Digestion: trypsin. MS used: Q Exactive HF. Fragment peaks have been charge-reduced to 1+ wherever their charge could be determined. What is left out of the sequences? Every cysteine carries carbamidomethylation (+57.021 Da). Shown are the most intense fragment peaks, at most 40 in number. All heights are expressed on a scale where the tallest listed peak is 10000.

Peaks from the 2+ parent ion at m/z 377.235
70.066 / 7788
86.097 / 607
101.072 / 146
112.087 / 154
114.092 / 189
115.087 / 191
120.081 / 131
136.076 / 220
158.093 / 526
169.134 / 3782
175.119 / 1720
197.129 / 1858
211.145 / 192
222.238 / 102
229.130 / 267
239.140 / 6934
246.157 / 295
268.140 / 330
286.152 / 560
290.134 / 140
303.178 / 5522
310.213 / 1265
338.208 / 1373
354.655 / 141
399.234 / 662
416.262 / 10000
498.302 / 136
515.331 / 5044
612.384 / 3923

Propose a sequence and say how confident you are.
[Formyl]-LPVLGAR
Confidence: fairly high

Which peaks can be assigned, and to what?
70.066 is imm(P), 86.097 is imm(L/I), 112.087 is imm(R-NH3), 114.092 is a1, 158.093 is y1-NH3, 169.134 is int. PV-CO, 175.119 is y1, 197.129 is int. PV, 211.145 is a2, 229.130 is y2-NH3, 239.140 is b2, 246.157 is y2, 286.152 is y3-NH3, 303.178 is y3, 310.213 is a3, 338.208 is b3, 399.234 is y4-NH3, 416.262 is y4, 498.302 is y5-NH3, 515.331 is y5, 612.384 is y6

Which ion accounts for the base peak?
Assignment for m/z 416.262: y4, i.e. the last 4 residues (LGAR), charge 1+.

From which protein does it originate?
Biotin carboxylase (SMACR_09567, A0A8S8ZG96), residues 1205 to 1211.

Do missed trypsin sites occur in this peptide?
None present.